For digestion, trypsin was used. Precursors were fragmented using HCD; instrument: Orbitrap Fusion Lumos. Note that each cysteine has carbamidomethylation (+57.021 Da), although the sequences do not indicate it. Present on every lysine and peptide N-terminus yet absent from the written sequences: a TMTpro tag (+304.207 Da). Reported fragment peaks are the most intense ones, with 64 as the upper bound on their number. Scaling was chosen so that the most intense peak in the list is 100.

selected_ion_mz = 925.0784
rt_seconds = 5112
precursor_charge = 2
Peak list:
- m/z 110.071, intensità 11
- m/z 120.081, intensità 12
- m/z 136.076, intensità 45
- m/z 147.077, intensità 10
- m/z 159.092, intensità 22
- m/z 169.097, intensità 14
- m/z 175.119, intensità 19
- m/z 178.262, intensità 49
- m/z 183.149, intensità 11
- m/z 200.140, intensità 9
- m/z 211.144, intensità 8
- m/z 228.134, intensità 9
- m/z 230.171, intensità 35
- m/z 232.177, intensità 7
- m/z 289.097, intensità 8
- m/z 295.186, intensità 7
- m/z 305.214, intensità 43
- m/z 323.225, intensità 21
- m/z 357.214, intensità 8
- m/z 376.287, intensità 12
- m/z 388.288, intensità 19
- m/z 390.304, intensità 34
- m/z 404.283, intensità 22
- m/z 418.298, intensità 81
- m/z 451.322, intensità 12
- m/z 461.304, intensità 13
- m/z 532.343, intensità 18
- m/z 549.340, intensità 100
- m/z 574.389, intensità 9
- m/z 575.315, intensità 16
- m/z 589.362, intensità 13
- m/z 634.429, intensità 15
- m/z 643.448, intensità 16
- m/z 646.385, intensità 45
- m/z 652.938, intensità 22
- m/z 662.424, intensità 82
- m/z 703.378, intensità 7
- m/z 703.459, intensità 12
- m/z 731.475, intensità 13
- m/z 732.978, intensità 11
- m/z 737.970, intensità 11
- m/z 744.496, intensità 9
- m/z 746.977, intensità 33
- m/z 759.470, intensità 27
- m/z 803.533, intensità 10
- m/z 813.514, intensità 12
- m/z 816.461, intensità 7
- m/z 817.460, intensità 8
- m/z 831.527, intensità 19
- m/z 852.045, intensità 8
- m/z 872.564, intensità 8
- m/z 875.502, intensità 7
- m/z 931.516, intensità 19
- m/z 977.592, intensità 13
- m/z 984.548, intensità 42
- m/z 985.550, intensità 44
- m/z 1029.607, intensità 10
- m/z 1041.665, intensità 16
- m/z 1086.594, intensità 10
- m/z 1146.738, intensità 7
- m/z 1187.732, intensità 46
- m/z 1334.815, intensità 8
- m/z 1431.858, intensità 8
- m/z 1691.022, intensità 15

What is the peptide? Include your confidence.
{"IMIPLKTSPLQ": "very strong"}

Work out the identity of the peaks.
147.077 = y1, 357.214 = y3, 977.592 = y6, 1187.732 = y8, 1431.858 = y10, 418.298 = b1, 549.340 = b2, 662.424 = b3, 759.470 = b4, 872.564 = b5, 652.938 = b6^2, 703.459 = b7^2, 746.977 = b8^2, 852.045 = b10^2, 737.970 = b8-H2O^2, 390.304 = a1, 634.429 = a3, 643.448 = int(PLK), 744.496 = int(PLKT), 831.527 = int(PLKTS), 305.214 = cleaved tag